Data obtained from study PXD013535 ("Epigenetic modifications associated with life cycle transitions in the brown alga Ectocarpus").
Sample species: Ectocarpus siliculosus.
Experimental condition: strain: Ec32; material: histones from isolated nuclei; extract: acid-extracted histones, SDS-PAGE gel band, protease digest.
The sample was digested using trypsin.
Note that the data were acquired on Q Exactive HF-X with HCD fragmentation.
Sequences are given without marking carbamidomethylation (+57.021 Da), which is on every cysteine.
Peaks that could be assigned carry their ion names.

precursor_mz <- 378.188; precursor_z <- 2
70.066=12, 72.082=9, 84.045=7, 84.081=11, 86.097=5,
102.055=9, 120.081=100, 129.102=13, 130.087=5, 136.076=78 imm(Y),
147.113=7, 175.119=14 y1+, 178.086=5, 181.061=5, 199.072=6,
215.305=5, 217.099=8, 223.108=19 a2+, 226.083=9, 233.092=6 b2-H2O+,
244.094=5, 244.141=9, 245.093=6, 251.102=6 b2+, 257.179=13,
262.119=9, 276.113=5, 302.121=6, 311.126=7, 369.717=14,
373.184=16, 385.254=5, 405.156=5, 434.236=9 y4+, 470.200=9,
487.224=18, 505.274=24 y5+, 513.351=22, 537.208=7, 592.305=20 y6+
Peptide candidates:
1. YSATTGR (confidence 0.98)
Chemical formula: C31H50N10O12
Calculated monoisotopic mass: 754.3610 Da
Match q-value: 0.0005
Observed mass: 754.361 Da
Order not fixed by the main ion series: T4-G6